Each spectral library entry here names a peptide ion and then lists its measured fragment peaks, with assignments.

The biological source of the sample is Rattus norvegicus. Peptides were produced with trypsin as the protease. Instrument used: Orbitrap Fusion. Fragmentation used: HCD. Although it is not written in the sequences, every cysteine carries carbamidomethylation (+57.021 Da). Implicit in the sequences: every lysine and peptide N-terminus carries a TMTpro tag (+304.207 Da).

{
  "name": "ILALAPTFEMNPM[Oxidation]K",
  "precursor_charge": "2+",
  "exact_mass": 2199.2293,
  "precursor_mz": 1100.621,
  "msms": {"120.081": [3, "F immonium"], "172.060": 3, "173.500": 30, "181.097": [3, "int. PT-H2O"], "199.108": [3, "int. PT"], "230.170": 15, "232.177": 8, "233.180": 10, "259.092": 3, "276.216": 3, "304.231": 3, "305.214": [42, "cleaved tag"], "348.256": 5, "376.288": 4, "388.288": 9, "390.303": [40, "a1"], "417.296": 4, "418.298": [100, "b1"], "430.145": 6, "451.320": [37, "y1"], "459.267": 3, "475.218": [8, "int. PTFE"], "503.387": [5, "a2"], "530.379": 3, "531.382": [52, "b2"], "543.230": 8, "544.337": 3, "552.367": 7, "574.424": [6, "a3"], "598.355": [4, "y2"], "601.417": 6, "602.419": [92, "b3"], "614.266": 3, "630.409": 4, "631.410": [89, "y3-CH4SO"], "651.435": 4, "675.397": 3, "687.509": [12, "a4"], "695.408": [42, "y3"], "708.456": 6, "715.503": [77, "b4"], "720.302": [5, "int. PTFEMN"], "728.426": 3, "745.453": [20, "y4-CH4SO"], "758.543": [3, "a5"], "786.540": [69, "b5"], "803.458": 6, "804.463": 6, "809.451": [7, "y4"], "876.492": [10, "y5-CH4SO"], "902.527": 9, "940.492": [5, "y5"], "995.022": 3, "1005.537": [5, "y6-CH4SO"], "1068.620": [7, "p-CH4SO^2+"], "1103.716": 4, "1152.601": [4, "y7-CH4SO"], "1260.750": [4, "b9"], "1350.704": [17, "y9-CH4SO"], "1396.697": [4, "y9-H2O"], "1414.702": [8, "y9"], "1421.746": [4, "y10-CH4SO"], "1506.838": 3, "1977.109": 4}
}
How sure: very high, 99%

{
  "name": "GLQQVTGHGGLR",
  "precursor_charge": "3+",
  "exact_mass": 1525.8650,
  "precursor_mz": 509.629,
  "msms": {"158.092": [4, "y1-NH3"], "167.093": [5, "int. GH-CO"], "173.501": 4, "175.119": [22, "y1"], "178.061": 3, "183.113": [6, "int. VT-H2O"], "195.088": [13, "int. GH"], "200.139": 4, "201.123": [3, "int. VT"], "230.170": 5, "239.114": 3, "240.098": 11, "252.109": [5, "int. GHG"], "257.124": [3, "int. QQ"], "270.156": [25, "y5^2+"], "278.125": [3, "int. TGH-H2O"], "281.148": 8, "294.145": 6, "296.135": [8, "int. TGH"], "298.667": [7, "y6^2+"], "302.193": 16, "305.214": [8, "cleaved tag"], "323.225": 5, "340.185": [3, "y7-H2O^2+"], "345.224": [5, "y3"], "349.191": [8, "y7^2+"], "353.157": [3, "int. TGHG"], "361.232": 3, "362.236": [65, "b1"], "365.193": [3, "int. HGGL"], "385.219": [6, "y4-NH3"], "402.246": [36, "y4"], "410.178": 4, "422.215": 3, "447.325": [21, "a2"], "451.320": 3, "474.317": 4, "475.320": [100, "b2"], "492.346": 28, "495.267": 2, "505.252": 2, "522.278": [4, "y5-NH3"], "523.262": 5, "539.305": [15, "y5"], "575.383": [9, "a3"], "579.299": [4, "y6-NH3"], "596.326": [41, "y6"], "602.377": 2, "603.378": [62, "b3"], "605.393": 4, "620.405": 7, "637.341": 3, "653.347": 6, "679.363": [4, "y7-H2O"], "680.347": [5, "y7-NH3"], "697.374": [78, "y7"], "703.442": [7, "a4"], "714.411": [4, "b4-NH3"], "731.437": [30, "b4"], "796.442": [24, "y8"], "858.502": 2, "907.474": [5, "y9-NH3"], "924.501": [11, "y9"], "1035.535": [3, "y10-NH3"]}
}
How sure: very high, 99%

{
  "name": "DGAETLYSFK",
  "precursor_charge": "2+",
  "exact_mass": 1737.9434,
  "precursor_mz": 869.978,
  "msms": {"120.081": [8, "F immonium"], "124.087": 9, "136.076": [10, "Y immonium"], "173.150": 7, "173.500": 82, "175.119": 8, "230.170": 73, "232.177": 12, "233.180": 28, "244.062": 7, "305.214": [44, "cleaved tag"], "323.225": 15, "348.256": 15, "388.288": 13, "404.283": 8, "420.242": [64, "b1"], "434.257": 19, "451.320": [100, "y1"], "468.277": 16, "477.263": [16, "b2"], "520.305": [17, "a3"], "525.766": 7, "548.300": [28, "b3"], "548.373": 14, "552.760": 18, "596.845": 8, "598.389": [36, "y2"], "619.409": 12, "636.316": 21, "649.348": [10, "a4"], "677.343": [62, "b4"], "685.420": [81, "y3"], "750.397": [10, "a5"], "760.380": [20, "b5-H2O"], "778.390": [63, "b5"], "808.460": 13, "820.949": 17, "848.396": 8, "848.483": [55, "y4"], "863.480": [17, "a6"], "873.464": [22, "b6-H2O"], "891.474": [64, "b6"], "896.458": 8, "961.568": [21, "y5"], "976.453": 9, "1013.702": 10, "1026.540": [12, "a7"], "1054.538": [35, "b7"], "1062.615": [19, "y6"], "1123.559": [14, "b8-H2O"], "1141.569": [23, "b8"], "1191.657": [11, "y7"], "1288.641": [8, "b9"], "1305.649": 9, "1319.714": [14, "y9"], "1366.423": 8, "1456.901": 9, "1483.853": 12, "1509.788": 11, "1546.305": 8, "1577.834": 8, "1578.832": 10, "1581.825": 16, "1584.828": 26}
}
How sure: very high, 99%